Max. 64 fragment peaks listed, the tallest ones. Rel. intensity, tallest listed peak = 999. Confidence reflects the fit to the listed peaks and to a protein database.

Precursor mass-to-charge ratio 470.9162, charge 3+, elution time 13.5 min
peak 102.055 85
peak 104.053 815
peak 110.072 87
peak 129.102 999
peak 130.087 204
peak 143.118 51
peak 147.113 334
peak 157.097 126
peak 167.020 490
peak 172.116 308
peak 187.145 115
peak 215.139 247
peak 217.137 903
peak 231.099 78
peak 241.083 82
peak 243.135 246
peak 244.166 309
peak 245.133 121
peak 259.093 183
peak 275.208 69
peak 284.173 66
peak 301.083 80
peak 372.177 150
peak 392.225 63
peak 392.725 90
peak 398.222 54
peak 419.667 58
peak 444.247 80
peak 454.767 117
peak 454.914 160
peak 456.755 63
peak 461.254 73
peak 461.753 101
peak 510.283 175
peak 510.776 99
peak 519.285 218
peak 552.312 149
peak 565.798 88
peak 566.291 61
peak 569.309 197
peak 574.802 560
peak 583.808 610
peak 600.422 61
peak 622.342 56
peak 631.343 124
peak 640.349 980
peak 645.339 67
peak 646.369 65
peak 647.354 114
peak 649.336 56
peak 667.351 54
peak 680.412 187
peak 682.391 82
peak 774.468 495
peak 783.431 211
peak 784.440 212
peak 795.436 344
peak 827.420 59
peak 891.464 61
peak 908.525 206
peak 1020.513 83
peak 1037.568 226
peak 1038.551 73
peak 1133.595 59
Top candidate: MLEEIDKNYKK
Reliability: 0.99
Mods: none | Precursor error: +3.1 ppm | Bonds covered: 9 of 10 | Protein match: Energy-converting hydrogenase A subunit M (ehaM, Q6LX92)
Peak identities: 147.113 [y1+] | 275.208 [y2+] | 552.312 [y4+] | 680.412 [y5+] | 795.436 [y6+] | 398.222 [y6++] | 908.525 [y7+] | 454.767 [y7++] | 1037.568 [y8+] | 519.285 [y8++] | 583.808 [y9++] | 640.349 [y10++] | 245.133 [b2+] | 129.102 [y1-H2O+] | 130.087 [y1-NH3+] | 510.283 [y8-H2O++] | 510.776 [y8-NH3++] | 574.802 [y9-H2O++] | 631.343 [y10-H2O++] | 217.137 [a2+] | 215.139 [int(LE-CO)] | 231.099 [int(EE-CO)] | 241.083 [int(EE-H2O)] | 243.135 [int(LE)] | 259.093 [int(EE)] | 372.177 [int(LEE)] | 102.055 [immonium E] | 104.053 [immonium M]

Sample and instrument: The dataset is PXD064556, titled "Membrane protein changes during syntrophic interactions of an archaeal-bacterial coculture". Species in the dataset: Nitratidesulfovibrio vulgaris str. Hildenborough and Methanococcus maripaludis S2. Experimental condition: treatment: monoculture; material: whole cells; medium: CCMA medium, anaerobic, 37 °C; time: stationary phase. Proteolysis: trypsin. MS2 spectra: HCD, acquired on Orbitrap Exploris 480.